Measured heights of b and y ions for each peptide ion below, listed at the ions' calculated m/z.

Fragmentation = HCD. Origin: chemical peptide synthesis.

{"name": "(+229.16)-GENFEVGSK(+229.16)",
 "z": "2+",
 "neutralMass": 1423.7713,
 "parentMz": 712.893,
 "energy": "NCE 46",
 "moz": [287.192, 376.276, 416.234, 463.308, 520.329, 530.277, 619.398, 677.346, 748.440, 806.388, 895.509, 905.457, 962.478, 1009.552],
 "I": [41, 29, 66, 17, 47, 100, 27, 50, 9, 79, 4, 10, 6, 2],
 "ann": ["b1", "y1", "b2", "y2", "y3", "b3", "y4", "b4", "y5", "b5", "y6", "b6", "b7", "y7"]}

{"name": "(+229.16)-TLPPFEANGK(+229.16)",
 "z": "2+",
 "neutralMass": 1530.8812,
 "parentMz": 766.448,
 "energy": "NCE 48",
 "moz": [331.218, 376.276, 433.297, 444.302, 547.340, 601.343, 618.377, 747.420, 894.488, 991.541, 1088.594],
 "I": [100, 8, 16, 19, 11, 1, 11, 5, 3, 5, 2],
 "ann": ["b1", "y1", "y2", "b2", "y3", "y9^2", "y4", "y5", "y6", "y7", "y8"]}

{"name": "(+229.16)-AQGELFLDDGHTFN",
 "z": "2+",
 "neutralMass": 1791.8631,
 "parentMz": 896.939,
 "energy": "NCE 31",
 "moz": [133.061, 280.129, 301.207, 381.177, 429.266, 486.287, 518.236, 575.257, 615.330, 690.284, 706.854, 728.414, 757.378, 805.311, 830.912, 875.482, 918.395, 988.567, 1065.464, 1103.593, 1218.620, 1275.642, 1412.701],
 "I": [3, 3, 29, 6, 26, 10, 18, 19, 52, 15, 100, 61, 88, 8, 14, 59, 4, 25, 2, 35, 34, 50, 2],
 "ann": ["y1", "y2", "b1", "y3", "b2", "b3", "y4", "y5", "b4", "y6", "b11^2", "b5", "b12^2", "y7", "b13^2", "b6", "y8", "b7", "y9", "b8", "b9", "b10", "b11"]}

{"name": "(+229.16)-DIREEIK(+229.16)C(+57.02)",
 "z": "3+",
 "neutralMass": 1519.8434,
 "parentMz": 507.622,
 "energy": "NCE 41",
 "moz": [179.048, 307.695, 345.197, 436.737, 458.281, 493.279, 536.306, 588.834, 614.382, 649.390, 778.433, 872.468, 907.476, 985.552],
 "I": [15, 9, 92, 22, 22, 6, 63, 100, 3, 25, 14, 8, 16, 10],
 "ann": ["y1", "b3^2", "b1", "b5^2", "b2", "b6^2", "y2", "y7^2", "b3", "y3", "y4", "b5", "y5", "b6"]}

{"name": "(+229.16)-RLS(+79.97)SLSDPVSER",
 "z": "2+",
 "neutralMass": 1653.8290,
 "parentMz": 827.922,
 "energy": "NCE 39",
 "moz": [175.119, 304.162, 386.271, 391.194, 395.190, 499.355, 587.315],
 "I": [32, 3, 14, 3, 2, 1, 100],
 "ann": ["y1", "y2", "b1", "y3", "y7^2", "b2", "y5"]}

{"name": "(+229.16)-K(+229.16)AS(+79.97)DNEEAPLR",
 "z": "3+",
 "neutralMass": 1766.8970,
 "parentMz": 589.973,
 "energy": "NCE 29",
 "moz": [175.119, 294.218, 329.736, 385.256, 456.293, 470.749, 527.770, 585.336, 592.292, 656.813, 692.331, 714.378, 797.400, 828.421, 943.448],
 "I": [100, 25, 17, 16, 51, 66, 20, 44, 23, 52, 49, 11, 24, 56, 17],
 "ann": ["y1", "b1^2", "b2^2", "y3", "y4", "b4^2", "b5^2", "y5", "b6^2", "b7^2", "b8^2", "y6", "b10^2", "y7", "y8"]}